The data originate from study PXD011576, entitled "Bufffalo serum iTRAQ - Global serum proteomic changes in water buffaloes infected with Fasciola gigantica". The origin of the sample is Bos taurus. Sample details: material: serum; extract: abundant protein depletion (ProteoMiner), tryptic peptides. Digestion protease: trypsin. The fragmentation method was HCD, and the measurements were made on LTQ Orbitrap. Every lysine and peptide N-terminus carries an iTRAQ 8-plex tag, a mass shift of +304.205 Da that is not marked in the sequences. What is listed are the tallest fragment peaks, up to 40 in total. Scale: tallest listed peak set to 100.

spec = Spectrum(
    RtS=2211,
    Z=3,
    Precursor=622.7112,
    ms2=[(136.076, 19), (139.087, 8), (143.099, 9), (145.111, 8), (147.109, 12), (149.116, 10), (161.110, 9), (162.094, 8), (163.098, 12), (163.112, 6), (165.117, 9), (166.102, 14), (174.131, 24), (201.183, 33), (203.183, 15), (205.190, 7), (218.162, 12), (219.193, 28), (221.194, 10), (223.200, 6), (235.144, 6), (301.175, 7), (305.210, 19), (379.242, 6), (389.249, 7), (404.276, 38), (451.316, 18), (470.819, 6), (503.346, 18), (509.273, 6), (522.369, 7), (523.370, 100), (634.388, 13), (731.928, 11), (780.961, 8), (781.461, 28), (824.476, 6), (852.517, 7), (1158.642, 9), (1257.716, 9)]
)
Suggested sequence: VVMYEGKK
Estimated probability: 99%
Modifications: only the fixed ones; Calculated mass: 1865.1213 Da; Bond coverage: 5 of 7; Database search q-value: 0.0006; Source protein: Thrombospondin-1 (THBS1, Q28178); Location: 1123-1130; Protein's organism: Bos taurus
Matched peaks: 136.076 [immonium Y], 305.210 [cleaved tag], 404.276 [b1], 451.316 [y1], 470.819 [y3 2+], 503.346 [b2], 634.388 [b3], 731.928 [y7 2+]